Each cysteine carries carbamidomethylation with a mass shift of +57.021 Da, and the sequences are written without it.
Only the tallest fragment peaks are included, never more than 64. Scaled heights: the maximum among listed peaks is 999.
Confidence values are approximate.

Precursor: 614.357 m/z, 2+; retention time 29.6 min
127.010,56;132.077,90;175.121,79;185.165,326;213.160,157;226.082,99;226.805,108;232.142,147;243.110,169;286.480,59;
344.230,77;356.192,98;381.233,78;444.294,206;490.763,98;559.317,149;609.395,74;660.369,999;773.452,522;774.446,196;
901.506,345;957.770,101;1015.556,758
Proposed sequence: VLNQITDLVGR (99%)
Modifications: none
Theoretical neutral mass: 1226.6983 Da
Cleavages seen: 8 of 10
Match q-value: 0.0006
Observed mass: 1226.699 Da
Peak assignments: y1 (175.121); a2 (185.165); b2 (213.160); y2 (232.142); int. NQ (243.110); int. LNQ (356.192); y4 (444.294); y5 (559.317); y6 (660.369); y7 (773.452); y8 (901.506); y9 (1015.556)

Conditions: The protein sample was treated with trypsin for digestion. Data were collected on Orbitrap Exploris 240.